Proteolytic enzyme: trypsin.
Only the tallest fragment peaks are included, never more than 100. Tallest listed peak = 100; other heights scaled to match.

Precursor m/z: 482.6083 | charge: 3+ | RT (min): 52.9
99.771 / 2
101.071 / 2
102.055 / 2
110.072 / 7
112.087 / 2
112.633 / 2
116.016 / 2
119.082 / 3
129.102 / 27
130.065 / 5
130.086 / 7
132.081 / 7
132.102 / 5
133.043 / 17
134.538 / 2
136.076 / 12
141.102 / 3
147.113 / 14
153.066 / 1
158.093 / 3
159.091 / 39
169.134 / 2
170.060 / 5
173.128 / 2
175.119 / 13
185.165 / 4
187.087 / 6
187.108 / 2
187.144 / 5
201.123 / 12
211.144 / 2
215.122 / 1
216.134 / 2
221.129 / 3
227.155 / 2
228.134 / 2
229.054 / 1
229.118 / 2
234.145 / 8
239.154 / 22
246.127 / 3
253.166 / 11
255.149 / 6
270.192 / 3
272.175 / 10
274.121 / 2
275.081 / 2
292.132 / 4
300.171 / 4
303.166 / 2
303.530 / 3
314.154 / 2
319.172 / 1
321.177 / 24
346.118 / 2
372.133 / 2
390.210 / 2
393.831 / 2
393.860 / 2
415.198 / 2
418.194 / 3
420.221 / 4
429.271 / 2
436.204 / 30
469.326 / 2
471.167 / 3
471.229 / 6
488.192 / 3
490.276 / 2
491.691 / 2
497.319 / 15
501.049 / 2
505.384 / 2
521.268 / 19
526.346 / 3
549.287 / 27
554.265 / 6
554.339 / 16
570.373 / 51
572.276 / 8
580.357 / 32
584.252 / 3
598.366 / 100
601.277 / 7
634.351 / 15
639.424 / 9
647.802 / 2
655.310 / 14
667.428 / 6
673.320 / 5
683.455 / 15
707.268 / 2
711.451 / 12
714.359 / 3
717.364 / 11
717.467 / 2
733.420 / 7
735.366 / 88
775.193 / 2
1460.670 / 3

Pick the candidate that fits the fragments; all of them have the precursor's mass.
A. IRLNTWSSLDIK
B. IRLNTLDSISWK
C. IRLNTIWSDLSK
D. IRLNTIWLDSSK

Choose D, IRLNTIWLDSSK.

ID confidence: 0.99
Ions assigned: 112.087 immonium R-NH3 | 129.102 y1-H2O | 130.086 y1-NH3 | 147.113 y1 | 159.091 immonium W | 201.123 int LD-CO | 216.134 y2-H2O | 228.134 int LN | 229.118 int LD | 234.145 y2 | 253.166 b2-NH3 | 270.192 b2 | 272.175 int IW-CO | 300.171 int IW | 303.166 y3-H2O | 321.177 y3 | 415.198 int WLD | 418.194 y4-H2O | 436.204 y4 | 469.326 a4 | 497.319 b4 | 549.287 y5 | 570.373 a5 | 580.357 b5-H2O | 598.366 b5 | 683.455 a6 | 711.451 b6 | 735.366 y6
Probable second peptide in the scan: C[Carbamidomethyl]NAAAIIVITTSGR (3+), giving 175.119 y1 | 275.081 b2 | 319.172 y3 | 346.118 b3 | 420.221 y4 | 488.192 b5 | 521.268 y5 | 601.277 b6 | 634.351 y6 | 714.359 b7 | 733.420 y7